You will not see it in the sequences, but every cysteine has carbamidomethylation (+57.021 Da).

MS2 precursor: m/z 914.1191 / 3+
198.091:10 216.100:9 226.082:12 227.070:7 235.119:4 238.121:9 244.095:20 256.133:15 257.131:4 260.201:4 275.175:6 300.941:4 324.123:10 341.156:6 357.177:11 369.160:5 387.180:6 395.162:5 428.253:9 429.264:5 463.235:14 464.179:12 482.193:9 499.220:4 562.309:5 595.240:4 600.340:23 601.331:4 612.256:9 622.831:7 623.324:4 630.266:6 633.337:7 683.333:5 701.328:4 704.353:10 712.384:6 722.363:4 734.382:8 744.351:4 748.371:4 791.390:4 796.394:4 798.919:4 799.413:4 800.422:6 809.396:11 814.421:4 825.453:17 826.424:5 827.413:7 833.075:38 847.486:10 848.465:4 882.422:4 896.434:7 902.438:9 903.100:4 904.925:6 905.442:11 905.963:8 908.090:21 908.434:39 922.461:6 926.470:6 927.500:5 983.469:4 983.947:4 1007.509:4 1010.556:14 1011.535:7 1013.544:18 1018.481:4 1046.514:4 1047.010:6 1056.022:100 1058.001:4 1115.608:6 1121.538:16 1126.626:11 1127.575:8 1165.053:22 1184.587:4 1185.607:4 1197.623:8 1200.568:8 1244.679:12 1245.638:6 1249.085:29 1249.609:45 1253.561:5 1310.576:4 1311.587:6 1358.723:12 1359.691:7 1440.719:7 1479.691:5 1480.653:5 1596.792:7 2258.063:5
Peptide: QDPASMPCTRPPSAPHYLTAVGMGAK
Match probability: 99%
Modified residues: only the fixed ones
Chemical formula: C117H186N34O36S3
Calculated mass: 2739.2931 Da
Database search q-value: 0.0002
From protein: Ephrin type-A receptor 2 (EPHA2, P29317)
Species: Homo sapiens
Matched peaks:
  1056.022 y(20)++
  908.434 parent-NH3+++
  1165.053 y(22)++
  908.090 parent-H2O+++
  244.095 b(2)
  1121.538 y(21)++
  256.133 internal-PAS
  463.235 y(5)
  1010.556 y(10)
  226.082 b(2)-H2O
  324.123 b(3)-NH3
  847.486 y(9)
  238.121 internal-PAS-H2O
  612.256 b(6)-H2O
  216.100 a(2)
  482.193 b(5)-NH3
  734.382 y(8)
  1200.568 y(23)++
  227.070 b(2)-NH3
  1596.792 y(16)
  633.337 y(7)
  622.831 y(12)++
  275.175 y(3)
  1047.010 y(20)-H2O++
  630.266 b(6)
  1253.561 b(24)-NH3++
  395.162 b(4)-NH3
  927.500 y(18)++
  562.309 y(6)
  499.220 b(5)
  799.413 y(16)++ iso1
  1007.509 y(19)++
  798.919 y(16)++

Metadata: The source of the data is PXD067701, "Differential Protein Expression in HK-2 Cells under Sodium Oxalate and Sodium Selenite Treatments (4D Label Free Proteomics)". Species of origin: Homo sapiens. Recorded for this sample: strain: HK-2; material: cells. Cleavage enzyme: trypsin. Mass spectrometer: Q Exactive. Fragmentation method: HCD.